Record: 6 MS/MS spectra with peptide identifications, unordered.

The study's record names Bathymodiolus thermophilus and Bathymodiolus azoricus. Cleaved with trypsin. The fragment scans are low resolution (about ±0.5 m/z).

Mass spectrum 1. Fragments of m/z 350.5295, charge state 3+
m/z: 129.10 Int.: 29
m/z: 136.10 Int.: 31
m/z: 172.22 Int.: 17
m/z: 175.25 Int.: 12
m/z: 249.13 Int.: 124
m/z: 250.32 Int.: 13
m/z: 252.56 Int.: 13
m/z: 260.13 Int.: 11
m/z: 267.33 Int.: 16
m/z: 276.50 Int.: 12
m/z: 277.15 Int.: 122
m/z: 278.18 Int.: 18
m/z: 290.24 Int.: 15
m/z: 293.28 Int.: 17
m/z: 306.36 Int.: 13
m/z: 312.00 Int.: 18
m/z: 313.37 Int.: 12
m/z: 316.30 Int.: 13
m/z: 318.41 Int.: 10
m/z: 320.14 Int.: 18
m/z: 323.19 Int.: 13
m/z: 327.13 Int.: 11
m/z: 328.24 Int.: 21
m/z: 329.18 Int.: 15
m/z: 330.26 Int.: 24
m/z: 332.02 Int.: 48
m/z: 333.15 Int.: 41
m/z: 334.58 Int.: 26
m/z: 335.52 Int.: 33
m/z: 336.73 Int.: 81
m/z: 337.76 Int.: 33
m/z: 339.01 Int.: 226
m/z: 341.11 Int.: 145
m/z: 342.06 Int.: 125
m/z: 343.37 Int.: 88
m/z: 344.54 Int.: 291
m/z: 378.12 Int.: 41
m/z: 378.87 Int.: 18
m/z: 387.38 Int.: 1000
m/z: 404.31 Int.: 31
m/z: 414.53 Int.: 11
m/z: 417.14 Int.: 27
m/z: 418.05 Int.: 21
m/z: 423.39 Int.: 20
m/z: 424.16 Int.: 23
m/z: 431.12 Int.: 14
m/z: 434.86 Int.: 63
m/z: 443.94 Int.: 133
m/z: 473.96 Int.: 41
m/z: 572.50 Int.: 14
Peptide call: YLTSNKPAR
Match confidence: 98%
Other candidates: none
Ions assigned: y7^2 (387.38), parent-H2O^3 (344.54), y8^2 (443.94), a2 (249.13), b2 (277.15), y3 (343.37), y6^2 (336.73), b3 (378.12)

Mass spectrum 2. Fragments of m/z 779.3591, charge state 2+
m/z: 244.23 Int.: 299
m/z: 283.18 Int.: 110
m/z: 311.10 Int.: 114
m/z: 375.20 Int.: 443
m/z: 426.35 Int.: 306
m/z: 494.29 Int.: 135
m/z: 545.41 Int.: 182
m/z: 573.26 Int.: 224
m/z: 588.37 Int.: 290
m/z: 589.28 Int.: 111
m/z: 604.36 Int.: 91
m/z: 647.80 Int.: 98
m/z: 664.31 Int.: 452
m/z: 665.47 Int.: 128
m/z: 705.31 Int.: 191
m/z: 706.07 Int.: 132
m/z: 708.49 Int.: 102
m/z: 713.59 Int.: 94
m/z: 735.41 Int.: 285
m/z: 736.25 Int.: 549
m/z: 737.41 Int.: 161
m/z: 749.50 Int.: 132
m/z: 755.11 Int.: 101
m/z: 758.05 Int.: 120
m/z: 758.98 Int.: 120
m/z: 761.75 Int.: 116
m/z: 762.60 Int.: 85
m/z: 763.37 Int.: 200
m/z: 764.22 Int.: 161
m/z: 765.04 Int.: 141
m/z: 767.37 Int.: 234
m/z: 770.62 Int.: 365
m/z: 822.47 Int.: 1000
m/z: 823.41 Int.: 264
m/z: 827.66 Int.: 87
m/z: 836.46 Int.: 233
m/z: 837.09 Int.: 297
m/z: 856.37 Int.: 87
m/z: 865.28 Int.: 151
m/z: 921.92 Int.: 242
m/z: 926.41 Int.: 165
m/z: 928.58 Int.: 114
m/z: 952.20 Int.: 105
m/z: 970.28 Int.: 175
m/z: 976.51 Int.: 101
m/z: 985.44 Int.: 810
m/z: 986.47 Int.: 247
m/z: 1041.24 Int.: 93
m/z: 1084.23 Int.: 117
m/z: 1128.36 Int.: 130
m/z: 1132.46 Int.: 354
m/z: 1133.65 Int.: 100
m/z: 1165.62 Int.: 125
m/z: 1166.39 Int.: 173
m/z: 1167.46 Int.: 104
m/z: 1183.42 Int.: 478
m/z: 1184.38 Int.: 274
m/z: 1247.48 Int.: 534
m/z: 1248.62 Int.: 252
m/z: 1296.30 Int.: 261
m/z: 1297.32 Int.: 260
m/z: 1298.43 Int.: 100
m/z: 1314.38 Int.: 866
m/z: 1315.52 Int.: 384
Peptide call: FYDFYSFNVMPK
Match confidence: 99%
Other candidates: none
Ions assigned: y7 (822.47), b10 (1314.38), y8 (985.44), b5 (736.25), y10 (1247.48), b9 (1183.42), y3 (375.20), b10 13C (1315.52), parent-H2O^2 (770.62), y9 (1132.46), b3 (426.35), y2 (244.23), y5 (588.37), y6 (735.41), b9 13C (1184.38), y10 13C (1248.62), y8 13C (986.47), b4 (573.26), b7 (970.28), b9-NH3 (1166.39), b5 13C (737.41), b9-H2O (1165.62), b2 (311.10), y5 13C (589.28), a2 (283.18), b9-NH3 13C (1167.46), y9 13C (1133.65)

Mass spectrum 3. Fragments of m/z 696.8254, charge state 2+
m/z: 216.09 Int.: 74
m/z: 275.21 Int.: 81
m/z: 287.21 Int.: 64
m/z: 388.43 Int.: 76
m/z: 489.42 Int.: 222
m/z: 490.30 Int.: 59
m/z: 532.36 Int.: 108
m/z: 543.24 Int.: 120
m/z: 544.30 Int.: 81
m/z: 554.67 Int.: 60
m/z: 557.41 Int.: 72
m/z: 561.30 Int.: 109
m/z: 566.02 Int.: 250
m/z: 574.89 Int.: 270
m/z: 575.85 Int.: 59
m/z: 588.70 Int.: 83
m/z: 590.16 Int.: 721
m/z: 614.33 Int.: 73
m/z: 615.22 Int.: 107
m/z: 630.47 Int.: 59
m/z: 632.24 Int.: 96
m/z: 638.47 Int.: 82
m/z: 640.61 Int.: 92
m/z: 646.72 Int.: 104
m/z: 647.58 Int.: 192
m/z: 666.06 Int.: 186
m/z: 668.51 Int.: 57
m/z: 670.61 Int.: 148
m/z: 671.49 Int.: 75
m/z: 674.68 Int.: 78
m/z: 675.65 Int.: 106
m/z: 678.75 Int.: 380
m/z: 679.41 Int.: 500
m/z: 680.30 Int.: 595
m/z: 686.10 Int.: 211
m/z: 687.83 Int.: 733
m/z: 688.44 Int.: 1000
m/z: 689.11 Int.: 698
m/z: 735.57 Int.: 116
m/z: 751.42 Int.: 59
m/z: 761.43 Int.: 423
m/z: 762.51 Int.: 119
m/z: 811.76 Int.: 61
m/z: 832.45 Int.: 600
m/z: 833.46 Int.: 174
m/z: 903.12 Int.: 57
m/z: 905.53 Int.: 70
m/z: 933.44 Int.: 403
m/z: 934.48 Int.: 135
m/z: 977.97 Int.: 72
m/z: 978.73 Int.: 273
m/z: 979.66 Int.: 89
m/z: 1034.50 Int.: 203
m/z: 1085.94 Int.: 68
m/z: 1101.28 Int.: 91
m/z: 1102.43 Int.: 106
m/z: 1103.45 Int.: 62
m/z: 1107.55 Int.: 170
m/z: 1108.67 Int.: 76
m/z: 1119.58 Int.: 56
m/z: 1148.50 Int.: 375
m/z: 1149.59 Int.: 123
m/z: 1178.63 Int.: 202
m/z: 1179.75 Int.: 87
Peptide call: LMNTTANDEIDR
Match confidence: 99%
Other candidates: none
Ions assigned: parent-H2O^2 (687.83), y7 (832.45), y6 (761.43), y8 (933.44), y10 (1148.50), y10^2 (574.89), y9 (1034.50), y7 13C (833.46), y8 13C (934.48), y10 13C (1149.59), b5-H2O (543.24), y6 13C (762.51), b5 (561.30), y4 (532.36), b6 (632.24), y11^2 (640.61), b6-H2O (614.33)

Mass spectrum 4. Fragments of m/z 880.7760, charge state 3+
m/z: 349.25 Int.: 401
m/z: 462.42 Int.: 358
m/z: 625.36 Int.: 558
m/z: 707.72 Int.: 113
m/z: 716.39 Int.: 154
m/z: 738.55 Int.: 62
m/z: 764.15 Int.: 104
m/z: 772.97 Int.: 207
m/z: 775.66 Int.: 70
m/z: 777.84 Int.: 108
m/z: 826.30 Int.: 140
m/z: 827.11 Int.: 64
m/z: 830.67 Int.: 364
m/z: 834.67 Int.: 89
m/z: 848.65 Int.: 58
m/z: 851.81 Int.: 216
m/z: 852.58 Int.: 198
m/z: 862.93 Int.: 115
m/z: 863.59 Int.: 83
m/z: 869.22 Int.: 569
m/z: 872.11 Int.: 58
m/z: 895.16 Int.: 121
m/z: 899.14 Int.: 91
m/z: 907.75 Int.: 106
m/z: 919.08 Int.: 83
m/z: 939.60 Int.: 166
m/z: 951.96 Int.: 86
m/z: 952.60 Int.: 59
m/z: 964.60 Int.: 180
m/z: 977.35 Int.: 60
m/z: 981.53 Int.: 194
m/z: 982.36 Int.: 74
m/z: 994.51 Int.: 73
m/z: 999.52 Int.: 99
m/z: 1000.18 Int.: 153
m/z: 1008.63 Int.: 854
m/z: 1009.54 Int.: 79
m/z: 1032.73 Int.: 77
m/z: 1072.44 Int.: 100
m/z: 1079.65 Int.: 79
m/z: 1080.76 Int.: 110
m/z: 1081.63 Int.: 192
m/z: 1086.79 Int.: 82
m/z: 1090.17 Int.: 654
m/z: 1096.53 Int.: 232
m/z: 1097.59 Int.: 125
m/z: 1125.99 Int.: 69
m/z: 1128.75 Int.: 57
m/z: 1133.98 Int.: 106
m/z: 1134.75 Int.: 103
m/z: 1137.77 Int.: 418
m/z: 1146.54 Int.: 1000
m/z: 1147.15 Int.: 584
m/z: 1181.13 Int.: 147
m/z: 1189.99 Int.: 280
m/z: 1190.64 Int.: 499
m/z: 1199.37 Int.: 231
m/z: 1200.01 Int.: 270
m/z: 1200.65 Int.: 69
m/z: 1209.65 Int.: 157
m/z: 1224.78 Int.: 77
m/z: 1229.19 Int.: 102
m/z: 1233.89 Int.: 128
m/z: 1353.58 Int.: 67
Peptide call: ALDVKDALLM(ox)TDELDENLYLSSR
Match confidence: 99%
Other candidates: none
Ions assigned: b20^2 (1146.54), b18^2 (1008.63), b19^2 (1090.17), y5 (625.36), b20-H2O^2 (1137.77), y3 (349.25), b15^2 (830.67), y4 (462.42), b21^2 (1189.99), y9 (1096.53), b14^2 (772.97), y8 (981.53), y16^2 or y8-NH3 (964.60), b9 (939.60), y10 (1209.65), b13^2 (716.39), y17^2 (1000.18), b21-H2O^2 (1181.13), b22^2 (1233.89), y9 13C (1097.59), b16^2 (895.16), y13^2 (777.84), b14-H2O^2 (764.15), y15-H2O^2 (899.14), b17^2 (951.96), y9-NH3 (1079.65), b22-H2O^2 (1224.78), y8 13C (982.36), y6 (738.55)

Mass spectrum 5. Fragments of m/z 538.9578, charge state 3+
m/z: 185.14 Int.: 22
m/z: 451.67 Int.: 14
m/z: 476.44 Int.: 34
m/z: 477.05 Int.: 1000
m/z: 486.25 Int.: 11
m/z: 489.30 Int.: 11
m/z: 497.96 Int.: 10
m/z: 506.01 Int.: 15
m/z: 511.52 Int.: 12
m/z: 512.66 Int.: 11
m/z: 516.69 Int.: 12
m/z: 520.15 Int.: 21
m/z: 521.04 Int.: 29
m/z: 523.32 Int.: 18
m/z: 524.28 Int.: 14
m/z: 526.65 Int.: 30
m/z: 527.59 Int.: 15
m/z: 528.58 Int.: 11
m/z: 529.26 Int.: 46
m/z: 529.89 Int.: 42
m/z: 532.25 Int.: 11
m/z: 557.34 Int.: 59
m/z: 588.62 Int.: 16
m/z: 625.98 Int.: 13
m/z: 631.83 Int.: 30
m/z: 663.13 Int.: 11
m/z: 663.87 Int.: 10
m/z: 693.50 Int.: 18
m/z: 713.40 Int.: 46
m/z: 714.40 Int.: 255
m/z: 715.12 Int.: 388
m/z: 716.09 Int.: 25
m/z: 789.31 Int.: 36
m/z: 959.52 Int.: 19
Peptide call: ALEGDTSDIGVPSIIK
Match confidence: 90%
Other candidates: none
Ions assigned: y5 (557.34), y7 (713.40), b11^2 (529.89), b8 (789.31), b2 (185.14)

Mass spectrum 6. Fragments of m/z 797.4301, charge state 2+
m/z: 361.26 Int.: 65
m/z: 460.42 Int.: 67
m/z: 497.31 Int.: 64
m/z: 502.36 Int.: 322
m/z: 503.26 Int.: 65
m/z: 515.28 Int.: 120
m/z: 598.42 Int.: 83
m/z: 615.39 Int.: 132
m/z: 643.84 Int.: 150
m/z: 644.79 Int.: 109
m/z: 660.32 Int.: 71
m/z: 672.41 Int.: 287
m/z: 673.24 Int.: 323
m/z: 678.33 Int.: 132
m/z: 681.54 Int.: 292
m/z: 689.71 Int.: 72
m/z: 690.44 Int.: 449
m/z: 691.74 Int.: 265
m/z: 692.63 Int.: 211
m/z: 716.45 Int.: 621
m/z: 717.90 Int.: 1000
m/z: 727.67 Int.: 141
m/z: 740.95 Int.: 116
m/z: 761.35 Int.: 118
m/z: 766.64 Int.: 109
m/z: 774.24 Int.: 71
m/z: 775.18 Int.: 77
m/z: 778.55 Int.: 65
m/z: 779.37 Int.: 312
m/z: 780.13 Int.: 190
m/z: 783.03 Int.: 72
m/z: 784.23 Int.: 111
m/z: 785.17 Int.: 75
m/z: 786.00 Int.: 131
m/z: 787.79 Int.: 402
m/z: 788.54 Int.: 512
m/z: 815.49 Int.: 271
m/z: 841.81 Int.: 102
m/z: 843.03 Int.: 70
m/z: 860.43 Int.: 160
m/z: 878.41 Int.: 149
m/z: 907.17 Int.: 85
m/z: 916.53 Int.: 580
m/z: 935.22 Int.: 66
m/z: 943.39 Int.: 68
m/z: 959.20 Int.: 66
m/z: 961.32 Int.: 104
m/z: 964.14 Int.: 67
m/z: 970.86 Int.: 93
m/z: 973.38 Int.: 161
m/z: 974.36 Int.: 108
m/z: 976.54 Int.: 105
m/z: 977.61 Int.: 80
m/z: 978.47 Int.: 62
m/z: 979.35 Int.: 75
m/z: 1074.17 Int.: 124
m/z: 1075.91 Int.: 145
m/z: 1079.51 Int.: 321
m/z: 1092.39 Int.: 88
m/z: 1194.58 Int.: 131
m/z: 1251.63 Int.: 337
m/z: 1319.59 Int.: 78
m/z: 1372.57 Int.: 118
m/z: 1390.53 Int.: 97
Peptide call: LTQGDYTVTINLAGK
Match confidence: 99%
Other candidates: none
Ions assigned: y7 (716.45), y9 (916.53), parent-H2O^2 (788.54), y13^2 (690.44), y12 (1251.63), y5 (502.36), y10 (1079.51), b7 (779.37), y13-H2O^2 (681.54), y8 (815.49), b8-H2O (860.43), b8 (878.41), b6 (678.33), y6 (615.39), y11 (1194.58), b5 (515.28), b7-H2O (761.35), y14^2 (740.95), b12 (1319.59), b9 (979.35), b6-H2O (660.32), y5 13C (503.26), b5-H2O (497.31)